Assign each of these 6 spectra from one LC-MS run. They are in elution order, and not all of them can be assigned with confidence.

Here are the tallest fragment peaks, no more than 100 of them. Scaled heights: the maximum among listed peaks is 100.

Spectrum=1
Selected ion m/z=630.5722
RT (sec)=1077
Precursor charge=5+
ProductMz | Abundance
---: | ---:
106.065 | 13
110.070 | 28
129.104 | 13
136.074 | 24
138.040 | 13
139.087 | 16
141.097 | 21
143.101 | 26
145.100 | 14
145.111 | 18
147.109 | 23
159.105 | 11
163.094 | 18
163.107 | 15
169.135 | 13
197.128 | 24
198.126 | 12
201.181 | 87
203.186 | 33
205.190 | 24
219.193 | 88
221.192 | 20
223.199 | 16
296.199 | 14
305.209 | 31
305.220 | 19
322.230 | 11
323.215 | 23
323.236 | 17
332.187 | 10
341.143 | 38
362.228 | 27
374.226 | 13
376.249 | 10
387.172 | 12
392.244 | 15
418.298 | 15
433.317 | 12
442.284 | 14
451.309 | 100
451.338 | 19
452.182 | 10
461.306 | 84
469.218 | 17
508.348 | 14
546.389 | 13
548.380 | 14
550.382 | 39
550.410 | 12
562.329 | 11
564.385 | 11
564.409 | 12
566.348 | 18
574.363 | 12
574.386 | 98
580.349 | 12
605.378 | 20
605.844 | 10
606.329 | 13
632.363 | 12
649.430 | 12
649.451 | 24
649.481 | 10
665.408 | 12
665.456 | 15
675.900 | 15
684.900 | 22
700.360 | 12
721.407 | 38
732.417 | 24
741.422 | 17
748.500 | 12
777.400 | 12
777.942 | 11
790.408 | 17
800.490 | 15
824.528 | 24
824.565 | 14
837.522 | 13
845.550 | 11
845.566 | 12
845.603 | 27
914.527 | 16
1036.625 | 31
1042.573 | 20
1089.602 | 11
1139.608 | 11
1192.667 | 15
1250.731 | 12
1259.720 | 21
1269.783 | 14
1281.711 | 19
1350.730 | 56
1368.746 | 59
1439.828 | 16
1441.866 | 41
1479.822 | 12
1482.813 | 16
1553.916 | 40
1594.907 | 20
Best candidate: (+304.21)-SK(+304.21)PDSSASIILGDK(+304.21)GDTIK(+304.21)
P(correct): 0.99
Alternative assignments: none
PTMs: an iTRAQ 8-plex tag on the N-terminus, an iTRAQ 8-plex tag on K2, an iTRAQ 8-plex tag on K14 and an iTRAQ 8-plex tag on K19; Chemical formula: C110[13C]28H238N34[15N]4O43; Bonds covered: 13 of 18
Peak assignments: y2 +IK(+304.21) at 564.409, y3 +T at 665.456, y6 +K(+304.21)GD at 1269.783, y8 +GD at 1441.866, b1 +(+304.21)-S at 392.244, b3^2 +K(+304.21)P at 461.306, b4 +D at 1036.625, b5^2 +S at 562.329, b6^2 +S at 605.844, b7 +A at 1281.711, b8 +S at 1368.746, b9^2 +I at 741.422, b10 +I at 1594.907, y2-18 at 546.389, b6-18 at 1192.667, b7-18^2 at 632.363, b8-18 at 1350.730, b9-18^2 at 732.417

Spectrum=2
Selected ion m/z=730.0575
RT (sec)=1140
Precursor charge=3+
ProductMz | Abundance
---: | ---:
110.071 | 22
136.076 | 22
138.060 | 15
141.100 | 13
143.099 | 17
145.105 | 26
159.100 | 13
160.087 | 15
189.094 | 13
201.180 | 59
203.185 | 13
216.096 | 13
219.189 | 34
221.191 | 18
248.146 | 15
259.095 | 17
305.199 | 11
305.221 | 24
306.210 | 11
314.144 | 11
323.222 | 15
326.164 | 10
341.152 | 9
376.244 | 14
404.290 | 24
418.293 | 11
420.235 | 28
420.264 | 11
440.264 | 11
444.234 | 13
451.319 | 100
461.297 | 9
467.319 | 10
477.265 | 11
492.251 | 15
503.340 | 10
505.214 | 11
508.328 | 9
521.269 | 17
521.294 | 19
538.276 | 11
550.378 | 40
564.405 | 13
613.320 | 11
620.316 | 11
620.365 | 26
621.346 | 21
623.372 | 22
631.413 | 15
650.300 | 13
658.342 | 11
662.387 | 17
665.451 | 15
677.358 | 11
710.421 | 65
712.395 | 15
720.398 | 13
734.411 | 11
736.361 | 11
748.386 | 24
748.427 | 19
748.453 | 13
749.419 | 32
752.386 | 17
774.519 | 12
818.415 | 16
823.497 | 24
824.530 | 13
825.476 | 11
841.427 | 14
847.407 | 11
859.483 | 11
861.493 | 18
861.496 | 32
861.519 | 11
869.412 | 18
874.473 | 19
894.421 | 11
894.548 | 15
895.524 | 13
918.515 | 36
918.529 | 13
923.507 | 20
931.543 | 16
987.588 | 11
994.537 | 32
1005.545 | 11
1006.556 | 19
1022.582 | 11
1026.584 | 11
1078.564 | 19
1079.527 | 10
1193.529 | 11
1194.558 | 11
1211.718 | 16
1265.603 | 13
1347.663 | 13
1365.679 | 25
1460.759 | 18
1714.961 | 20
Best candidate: (+304.21)-N(+0.98)TVQLGC(+57.02)SQAIC(+57.02)VK(+304.21) via the M+1 peak
P(correct): 0.65
Alternative assignments: (+304.21)-N(+0.98)TVQLGC(+57.02)SQ(+0.98)AIC(+57.02)VK(+304.21) [0.25]
Deamidation and a 13C precursor both add about 1 Da.
Peak assignments (best match): y1 +K(+304.21) at 451.319, y2 +V at 550.378, y3 +C(+57.02) at 710.421, y4 +I at 823.497, y5 +A at 894.548, y6 +Q at 1022.582, y10^2 at 720.398, b1 +(+304.21)-N(+0.98) at 420.235, b2 +T at 521.294, b3 +V at 620.365, b4 +Q at 748.427, b5 +L at 861.496, b6 +G at 918.515, b7 +C(+57.02) at 1078.564, b10-17 at 1347.663, b11-17 at 1460.759

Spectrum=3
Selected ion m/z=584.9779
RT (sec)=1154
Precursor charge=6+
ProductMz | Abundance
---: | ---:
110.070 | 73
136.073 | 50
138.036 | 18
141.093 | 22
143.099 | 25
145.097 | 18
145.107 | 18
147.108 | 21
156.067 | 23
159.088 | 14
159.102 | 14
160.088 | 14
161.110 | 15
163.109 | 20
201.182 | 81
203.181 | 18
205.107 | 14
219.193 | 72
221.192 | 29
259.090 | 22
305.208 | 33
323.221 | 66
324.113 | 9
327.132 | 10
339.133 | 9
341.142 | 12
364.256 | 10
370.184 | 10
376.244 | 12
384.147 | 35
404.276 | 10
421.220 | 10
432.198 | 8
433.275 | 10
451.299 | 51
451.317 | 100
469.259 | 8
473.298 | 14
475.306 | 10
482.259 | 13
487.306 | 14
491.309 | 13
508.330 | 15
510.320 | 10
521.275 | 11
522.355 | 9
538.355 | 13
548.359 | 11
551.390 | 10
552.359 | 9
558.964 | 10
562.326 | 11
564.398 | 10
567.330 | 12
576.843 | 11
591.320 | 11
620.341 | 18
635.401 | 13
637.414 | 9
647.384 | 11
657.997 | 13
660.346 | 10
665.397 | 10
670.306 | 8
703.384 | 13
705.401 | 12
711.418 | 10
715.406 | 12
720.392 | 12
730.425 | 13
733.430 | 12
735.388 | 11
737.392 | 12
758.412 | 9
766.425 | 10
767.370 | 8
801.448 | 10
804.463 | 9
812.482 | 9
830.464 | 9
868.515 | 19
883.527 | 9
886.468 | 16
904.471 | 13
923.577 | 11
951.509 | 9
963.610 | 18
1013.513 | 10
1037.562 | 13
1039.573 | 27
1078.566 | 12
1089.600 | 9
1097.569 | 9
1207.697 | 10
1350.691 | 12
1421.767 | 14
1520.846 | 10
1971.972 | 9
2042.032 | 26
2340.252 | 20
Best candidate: (+304.21)-DPISSFSDFQK(+304.21)FSVSN(+0.98)PEVFWK(+304.21)
P(correct): 0.15
Alternative assignments: (+304.21)-DPISSFSDFQK(+304.21)FSVSNPEVFWK(+304.21) via the M+1 peak [0.10]; another sequence or form [0.75]
Deamidation and a 13C precursor both add about 1 Da.
Peak assignments (best match): y1 +K(+304.21) at 451.317, y4 +VFW at 883.527, b6 at 951.509, b14^2 at 1097.569

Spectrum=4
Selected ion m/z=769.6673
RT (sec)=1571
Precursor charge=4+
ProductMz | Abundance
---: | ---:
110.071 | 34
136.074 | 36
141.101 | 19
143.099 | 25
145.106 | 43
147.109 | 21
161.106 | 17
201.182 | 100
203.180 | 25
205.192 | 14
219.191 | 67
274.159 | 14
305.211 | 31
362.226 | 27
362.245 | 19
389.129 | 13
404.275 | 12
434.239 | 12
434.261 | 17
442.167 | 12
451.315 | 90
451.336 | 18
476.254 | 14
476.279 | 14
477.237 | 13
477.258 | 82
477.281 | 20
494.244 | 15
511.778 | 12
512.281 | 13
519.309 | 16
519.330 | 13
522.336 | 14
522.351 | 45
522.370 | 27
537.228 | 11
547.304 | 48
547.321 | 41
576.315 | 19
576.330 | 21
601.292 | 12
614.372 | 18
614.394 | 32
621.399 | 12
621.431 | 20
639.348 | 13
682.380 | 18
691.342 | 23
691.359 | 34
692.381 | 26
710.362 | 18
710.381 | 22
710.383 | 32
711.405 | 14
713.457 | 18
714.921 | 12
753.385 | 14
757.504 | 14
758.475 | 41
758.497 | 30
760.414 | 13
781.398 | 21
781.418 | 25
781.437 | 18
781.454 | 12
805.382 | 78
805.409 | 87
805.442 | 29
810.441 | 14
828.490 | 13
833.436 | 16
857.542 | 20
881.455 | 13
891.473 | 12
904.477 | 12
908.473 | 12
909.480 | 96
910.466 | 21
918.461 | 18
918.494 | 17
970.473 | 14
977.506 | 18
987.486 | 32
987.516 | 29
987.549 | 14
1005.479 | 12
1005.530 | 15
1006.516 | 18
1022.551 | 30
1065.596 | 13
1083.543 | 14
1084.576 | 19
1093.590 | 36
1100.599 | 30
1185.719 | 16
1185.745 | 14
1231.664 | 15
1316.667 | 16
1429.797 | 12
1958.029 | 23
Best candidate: (+304.21)-GDVN(+0.98)NISIGSGTNIQDNTLVHVAK(+304.21)
P(correct): 0.95
Alternative assignments: none
PTMs: an iTRAQ 8-plex tag on the N-terminus, deamidation on N4 and an iTRAQ 8-plex tag on K24; Chemical formula: C117[13C]14H219N37[15N]2O45; Bonds covered: 15 of 23
Peak assignments: y1 +K(+304.21) at 451.315, y2 +A at 522.351, y3 +V at 621.431, y4 +H at 758.475, y5 +V at 857.542, y8 +NTL at 1185.719, y9^3 +D at 434.261, y10^2 +Q at 714.921, y16 at 1958.029, b2 +(+304.21)-GD at 477.258, b3 +V at 576.330, b4 +N(+0.98) at 691.359, b5 +N at 805.409, b6 +I at 918.494, b7 +S at 1005.530, b7-18 at 987.516, b8-18 at 1100.599, imm. H at 110.071, tag ion at 305.211

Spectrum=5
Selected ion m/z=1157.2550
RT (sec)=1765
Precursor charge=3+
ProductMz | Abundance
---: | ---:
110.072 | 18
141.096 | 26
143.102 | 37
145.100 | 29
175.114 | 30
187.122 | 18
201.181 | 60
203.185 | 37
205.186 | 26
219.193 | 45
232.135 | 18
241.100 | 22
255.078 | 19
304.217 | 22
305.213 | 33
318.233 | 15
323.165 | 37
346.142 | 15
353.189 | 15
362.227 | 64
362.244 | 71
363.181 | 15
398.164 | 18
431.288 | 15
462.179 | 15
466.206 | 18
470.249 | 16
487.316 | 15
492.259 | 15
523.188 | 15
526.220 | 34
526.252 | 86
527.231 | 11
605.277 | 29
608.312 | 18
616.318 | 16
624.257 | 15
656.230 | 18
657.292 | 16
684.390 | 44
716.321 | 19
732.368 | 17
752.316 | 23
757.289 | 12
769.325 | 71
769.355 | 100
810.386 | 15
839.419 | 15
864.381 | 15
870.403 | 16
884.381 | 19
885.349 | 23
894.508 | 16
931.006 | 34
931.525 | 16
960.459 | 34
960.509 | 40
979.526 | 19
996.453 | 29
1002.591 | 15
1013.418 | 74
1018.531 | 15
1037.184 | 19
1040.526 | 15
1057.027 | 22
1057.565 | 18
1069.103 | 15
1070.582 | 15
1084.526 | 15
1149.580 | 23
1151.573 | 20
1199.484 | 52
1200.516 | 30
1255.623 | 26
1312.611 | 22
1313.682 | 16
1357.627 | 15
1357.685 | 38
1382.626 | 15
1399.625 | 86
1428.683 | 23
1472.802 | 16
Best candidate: (+304.21)-GPPQFEGPGADAK(+304.21)PISLSVEDQDYMGR
P(correct): 0.90
Alternative assignments: none
PTMs: an iTRAQ 8-plex tag on the N-terminus and an iTRAQ 8-plex tag on K13; Chemical formula: C138[13C]14H237N39[15N]2O49S; Bonds covered: 12 of 26
Peak assignments: y3 +MGR at 363.181, y4 +Y at 526.252, y6 +QD at 769.325, y8 +ED at 1013.418, y10 +SV at 1199.484, y12 +SL at 1399.625, y21^2 at 1255.623, b4 at 684.390, b6 +FE at 960.509, b11 at 1357.685, b12 +A at 1428.683, b13^2 +K(+304.21) at 931.006, b14^2 +P at 979.526, y5-17 at 624.257, y6-17 at 752.316, b16-18^2 at 1070.582, a2 at 431.288, parent-17^3 at 1151.573, tag ion at 305.213

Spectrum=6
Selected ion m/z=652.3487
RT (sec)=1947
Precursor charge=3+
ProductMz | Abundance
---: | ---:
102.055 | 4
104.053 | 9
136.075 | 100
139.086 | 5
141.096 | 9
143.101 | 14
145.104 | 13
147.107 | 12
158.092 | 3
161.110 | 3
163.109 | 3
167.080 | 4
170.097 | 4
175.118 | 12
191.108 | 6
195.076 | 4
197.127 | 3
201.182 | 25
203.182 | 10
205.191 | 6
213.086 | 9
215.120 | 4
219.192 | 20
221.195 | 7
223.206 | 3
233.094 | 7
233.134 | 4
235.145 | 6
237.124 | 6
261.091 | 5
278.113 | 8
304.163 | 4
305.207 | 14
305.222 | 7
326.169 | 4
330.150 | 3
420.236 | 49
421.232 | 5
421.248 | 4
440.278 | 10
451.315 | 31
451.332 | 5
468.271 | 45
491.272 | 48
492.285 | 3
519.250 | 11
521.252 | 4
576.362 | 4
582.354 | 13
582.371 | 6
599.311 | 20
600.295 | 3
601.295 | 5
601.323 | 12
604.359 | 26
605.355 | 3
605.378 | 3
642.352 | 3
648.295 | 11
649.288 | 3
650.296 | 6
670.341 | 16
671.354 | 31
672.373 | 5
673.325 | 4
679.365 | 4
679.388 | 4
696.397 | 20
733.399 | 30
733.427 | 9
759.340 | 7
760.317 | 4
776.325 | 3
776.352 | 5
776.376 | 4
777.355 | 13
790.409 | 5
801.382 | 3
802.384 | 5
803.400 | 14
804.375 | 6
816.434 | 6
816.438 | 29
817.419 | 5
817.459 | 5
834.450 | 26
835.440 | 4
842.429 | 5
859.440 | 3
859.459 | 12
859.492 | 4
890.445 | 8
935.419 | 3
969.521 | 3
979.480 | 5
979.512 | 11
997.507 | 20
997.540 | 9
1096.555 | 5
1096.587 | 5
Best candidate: (+304.21)-N(+0.98)ALETYVYNMK(+304.21)
P(correct): 0.99
Alternative assignments: none
PTMs: an iTRAQ 8-plex tag on the N-terminus, deamidation on N1 and an iTRAQ 8-plex tag on K11; Chemical formula: C74[13C]14H139N19[15N]2O26S; Bonds covered: 10 of 10
Peak assignments: y1 +K(+304.21) at 451.315, y2 +M at 582.354, y3 +N at 696.397, y4 +Y at 859.459, b1 +(+304.21)-N(+0.98) at 420.236, b2 +A at 491.272, b3 +L at 604.359, b4 +E at 733.399, b5 +T at 834.450, b6 +Y at 997.507, y3-17 at 679.365, y4-17 at 842.429, b5-18 at 816.438, b5-17 at 817.419, a3 at 576.362, internal-YN at 278.113, imm. E at 102.055, imm. M at 104.053, imm. Y at 136.075

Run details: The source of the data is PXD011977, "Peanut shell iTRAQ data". Sampled organism(s): Arachis hypogaea. Recorded for this sample: run type: fraction series; material: shell; extract: high-pH reversed-phase peptide fraction; itraq channels: mixed treatment conditions. The protease here was trypsin. Data were collected on TripleTOF 5600.